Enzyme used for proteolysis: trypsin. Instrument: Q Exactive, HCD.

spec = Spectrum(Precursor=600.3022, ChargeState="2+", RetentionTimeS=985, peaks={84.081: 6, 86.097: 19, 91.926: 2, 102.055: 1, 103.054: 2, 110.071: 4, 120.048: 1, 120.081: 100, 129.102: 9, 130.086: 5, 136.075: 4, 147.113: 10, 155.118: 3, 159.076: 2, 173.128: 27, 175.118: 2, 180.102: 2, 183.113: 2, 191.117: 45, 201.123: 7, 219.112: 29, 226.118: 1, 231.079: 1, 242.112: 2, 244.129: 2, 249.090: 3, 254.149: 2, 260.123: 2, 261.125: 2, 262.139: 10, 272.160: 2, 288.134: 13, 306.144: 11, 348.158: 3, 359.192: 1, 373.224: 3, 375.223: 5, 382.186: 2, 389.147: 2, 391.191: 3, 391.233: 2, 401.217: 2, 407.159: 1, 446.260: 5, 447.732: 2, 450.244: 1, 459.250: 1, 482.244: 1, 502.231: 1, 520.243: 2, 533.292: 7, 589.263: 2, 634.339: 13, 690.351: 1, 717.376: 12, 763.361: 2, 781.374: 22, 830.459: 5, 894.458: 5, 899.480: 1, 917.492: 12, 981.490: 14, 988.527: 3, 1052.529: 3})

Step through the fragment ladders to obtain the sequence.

The neutral mass is 1198.590 Da for the 2+ precursor at m/z 600.3022.

y ladder as read from the C-terminus, with water plus a proton (19.018) as the base:
y1 147.113: +128.095 = K
y2 262.139: +115.026 = D
y3 375.223: +113.084 = L/I
y4 446.260: +71.037 = A
y5 533.292: +87.032 = S
y6 634.339: +101.047 = T
y7 781.374: +147.035 = M(+15.99)
y8 894.458: +113.084 = L/I
y9 981.490: +87.032 = S
y10 1052.529: +71.039 = A
Last y ion to whole peptide (MH+): 147.07 = F

The b series goes from the N-terminus, and its starting value is a proton (1.007):
b2 219.112: +218.105 = a mass that would fit A + F
b3 306.144: +87.032 = S

The peptide in the match is FASIM(ox)TSALDK, at 1198.590 Da by calculation. The steps do not tell L from I, so the letters chosen there are not shown by the ladders.

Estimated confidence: confident
Identified fragments: y1 (147.113), y2 (262.139), y3 (375.223), y4 (446.260), y5 (533.292), y6 (634.339), y7 (781.374), y7++ (391.191), y8 (894.458), y8++ (447.732), y9 (981.490), y10 (1052.529), b2 (219.112), b3 (306.144), y1-H2O (129.102), y1-NH3 (130.086), y2-H2O (244.129), y7-CH4SO (717.376), y7-H2O (763.361), y7-CH4SO++ (359.192), y7-H2O++ (382.186), y8-CH4SO (830.459), y9-CH4SO (917.492), y9-H2O++ (482.244), y10-CH4SO (988.527), b3-H2O (288.134), b4-H2O (401.217), a2 (191.117), AS internal (159.076), SI-CO internal (173.128), SI-H2O internal (183.113), SI internal (201.123), M(ox)T-H2O internal (231.079), TSA-H2O internal (242.112), M(ox)T internal (249.090), ASI-H2O internal (254.149), TSA internal (260.123), IM(ox) internal (261.125), ASI internal (272.160), SIM(ox) internal (348.158), M(ox)TSA internal (407.159), immonium K-NH3 (84.081), immonium L/I (86.097), immonium F (120.081)